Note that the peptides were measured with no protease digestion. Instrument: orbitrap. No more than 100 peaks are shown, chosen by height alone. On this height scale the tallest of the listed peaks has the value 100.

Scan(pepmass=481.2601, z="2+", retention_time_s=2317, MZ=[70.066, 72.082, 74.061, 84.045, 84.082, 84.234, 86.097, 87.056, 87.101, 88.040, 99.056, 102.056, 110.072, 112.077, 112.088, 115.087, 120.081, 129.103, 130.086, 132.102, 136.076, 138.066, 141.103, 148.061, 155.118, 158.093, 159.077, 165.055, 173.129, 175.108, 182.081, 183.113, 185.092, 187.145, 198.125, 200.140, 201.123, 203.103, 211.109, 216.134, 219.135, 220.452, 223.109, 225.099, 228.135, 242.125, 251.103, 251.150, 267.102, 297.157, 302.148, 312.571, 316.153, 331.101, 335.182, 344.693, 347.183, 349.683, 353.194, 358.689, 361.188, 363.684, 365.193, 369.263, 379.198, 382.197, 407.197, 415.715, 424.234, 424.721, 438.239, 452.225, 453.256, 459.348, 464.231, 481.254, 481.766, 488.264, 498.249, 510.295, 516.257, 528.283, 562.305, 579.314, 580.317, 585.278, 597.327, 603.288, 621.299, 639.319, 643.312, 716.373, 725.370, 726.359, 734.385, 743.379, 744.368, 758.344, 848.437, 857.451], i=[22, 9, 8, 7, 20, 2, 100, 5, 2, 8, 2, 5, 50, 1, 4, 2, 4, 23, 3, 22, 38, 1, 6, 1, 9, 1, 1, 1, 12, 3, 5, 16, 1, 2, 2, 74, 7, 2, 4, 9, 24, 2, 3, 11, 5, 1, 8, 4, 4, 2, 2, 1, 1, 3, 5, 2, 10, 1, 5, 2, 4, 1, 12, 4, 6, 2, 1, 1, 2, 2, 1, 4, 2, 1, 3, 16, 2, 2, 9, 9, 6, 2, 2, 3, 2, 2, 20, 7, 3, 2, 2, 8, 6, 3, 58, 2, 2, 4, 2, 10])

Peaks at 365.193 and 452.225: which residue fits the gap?
For a gap of 87.032, the match is serine (S), with residue mass 87.032.

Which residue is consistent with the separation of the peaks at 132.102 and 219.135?
The gap equals 87.033 and corresponds to serine (S), which has a residue mass of 87.032.

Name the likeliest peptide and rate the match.
  NLHSKYSL 0.99

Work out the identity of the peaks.
132.102 y1
219.135 y2
382.197 y3
510.295 y4
597.327 y5
734.385 y6
424.234 y7++
228.135 b2
365.193 b3
452.225 b4
743.379 b6
415.715 b7++
201.123 y2-H2O
579.314 y5-H2O
716.373 y6-H2O
358.689 y6-H2O++
211.109 b2-NH3
347.183 b3-H2O
562.305 b5-H2O
725.370 b6-H2O
726.359 b6-NH3
363.684 b6-NH3++
407.197 b7-NH3++
87.056 a1
200.140 a2
198.125 internal SK-H2O
216.134 internal SK
223.109 internal YS-CO
225.099 internal HS
251.103 internal YS
251.150 internal LH
335.182 internal HSK-H2O
353.194 internal HSK
361.188 internal SKY-H2O
379.198 internal SKY
516.257 internal HSKY
84.082 imm K-NH3
86.097 imm L/I
110.072 imm H
136.076 imm Y
87.101 imm L/I iso1
580.317 y5-H2O iso1

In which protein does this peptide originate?
Centromere protein M (CENPM, Q9NSP4), residues 71 to 78.

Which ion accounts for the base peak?
m/z 86.097 is imm L/I: the immonium ion of leucine or isoleucine.

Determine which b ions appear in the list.
b2, b3, b4, b6 and b7.

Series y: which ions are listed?
y1, y2, y3, y4, y5, y6 and y7.